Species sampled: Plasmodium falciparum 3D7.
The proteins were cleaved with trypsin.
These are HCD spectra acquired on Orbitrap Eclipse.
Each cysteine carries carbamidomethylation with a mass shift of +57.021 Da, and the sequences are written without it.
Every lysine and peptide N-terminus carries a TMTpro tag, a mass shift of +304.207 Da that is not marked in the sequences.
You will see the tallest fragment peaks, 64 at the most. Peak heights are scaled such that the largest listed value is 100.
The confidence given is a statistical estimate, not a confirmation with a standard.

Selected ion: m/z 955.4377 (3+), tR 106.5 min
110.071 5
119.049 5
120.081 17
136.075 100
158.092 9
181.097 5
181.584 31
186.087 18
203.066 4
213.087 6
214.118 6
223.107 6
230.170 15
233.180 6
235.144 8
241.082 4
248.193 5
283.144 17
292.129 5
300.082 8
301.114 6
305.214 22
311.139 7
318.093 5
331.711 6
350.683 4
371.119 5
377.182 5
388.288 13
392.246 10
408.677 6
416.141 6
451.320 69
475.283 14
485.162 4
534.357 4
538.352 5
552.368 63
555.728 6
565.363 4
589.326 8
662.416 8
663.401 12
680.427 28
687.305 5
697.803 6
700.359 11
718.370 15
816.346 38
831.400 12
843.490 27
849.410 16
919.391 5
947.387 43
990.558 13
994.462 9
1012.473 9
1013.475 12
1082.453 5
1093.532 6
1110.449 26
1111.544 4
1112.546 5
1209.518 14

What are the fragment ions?
451.32 (y1 +K), 552.37 (y2 +T), 680.43 (y3 +Q), 843.49 (y4 +Y), 990.56 (y5 +F), 392.25 (b1 +S), 687.31 (b3 +T[Phospho]N), 816.35 (b4 +E), 947.39 (b5 +M), 1110.45 (b6 +Y), 1209.52 (b7 +V), 534.36 (y2-H2O), 662.42 (y3-H2O), 663.40 (y3-NH3), 331.71 (y3-H2O++), 475.28 (b2-H3PO4), 589.33 (b3-H3PO4), 718.37 (b4-H3PO4), 849.41 (b5-H3PO4), 1012.47 (b6-H3PO4), 1111.54 (b7-H3PO4), 919.39 (a5), 1082.45 (a6), 158.09 (NA-CO internal), 186.09 (NA internal), 203.07 (DS internal), 214.12 (VN internal), 283.14 (YF-CO internal), 292.13 (YQ internal), 300.08 (DDS-H2O internal), 301.11 (NAD internal), 311.14 (YF internal), 318.09 (DDS internal), 377.18 (YVN internal), 416.14 (NADD internal), 120.08 (Imm-F), 136.08 (Imm-Y), 305.21 (tag ion), 1112.55 (b7-H3PO4 13C)

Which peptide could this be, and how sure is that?
ST[Phospho]NEMYVNADDSYFYQTK
Posterior probability: 0.95
Close rivals: S[Phospho]TNEMYVNADDSYFYQTK, 0.05